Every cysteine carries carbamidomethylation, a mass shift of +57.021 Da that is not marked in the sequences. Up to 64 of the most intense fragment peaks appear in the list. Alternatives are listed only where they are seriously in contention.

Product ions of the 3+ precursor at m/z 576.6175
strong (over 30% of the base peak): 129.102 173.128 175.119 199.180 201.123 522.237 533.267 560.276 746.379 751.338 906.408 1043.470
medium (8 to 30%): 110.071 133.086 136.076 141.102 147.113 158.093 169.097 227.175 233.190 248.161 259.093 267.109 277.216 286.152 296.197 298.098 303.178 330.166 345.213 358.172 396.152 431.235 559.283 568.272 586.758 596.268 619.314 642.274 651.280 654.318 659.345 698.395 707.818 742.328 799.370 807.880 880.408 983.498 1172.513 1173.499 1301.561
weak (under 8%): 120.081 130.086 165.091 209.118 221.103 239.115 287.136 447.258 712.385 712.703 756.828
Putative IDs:
1. ILSIEEHCSVEQQR (99%)
Modified residues: only the fixed ones; Theoretical neutral mass: 1726.8308 Da; Precursor mass error: -0.1 ppm; Matched intensity: 71%; Protein: 1-phosphatidylinositol 4,5-bisphosphate phosphodiesterase gamma-2 (PLCG2, P16885); Residues: 402-415; Organism: Homo sapiens
Fragment assignments:
m/z 175.119: y1
m/z 303.178: y2
m/z 431.235: y3
m/z 560.276: y4
m/z 659.345: y5
m/z 746.379: y6
m/z 906.408: y7
m/z 1043.470: y8
m/z 522.237: y8++
m/z 1172.513: y9
m/z 586.758: y9++
m/z 1301.561: y10
m/z 651.280: y10++
m/z 707.818: y11++
m/z 751.338: y12++
m/z 807.880: y13++
m/z 227.175: b2
m/z 158.093: y1-NH3
m/z 286.152: y2-NH3
m/z 642.274: y10-H2O++
m/z 742.328: y12-H2O++
m/z 799.370: y13-NH3++
m/z 296.197: b3-H2O
m/z 199.180: a2
m/z 173.128: internal-LS-CO
m/z 201.123: internal-LS
m/z 239.115: internal-EH-CO
m/z 259.093: internal-EE
m/z 267.109: internal-EH
m/z 298.098: internal-HC
m/z 330.166: internal-SIE
m/z 396.152: internal-EEH
m/z 110.071: imm. H

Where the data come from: The sample was prepared from Homo sapiens. Sample details: clinical group: histologically normal; time: adult; material: B cells; extract: basic reversed-phase peptide fractionation; method: basic reversed-phase fractionation, LTQ Orbitrap Elite; fraction: 05. Fragmentation was done with HCD.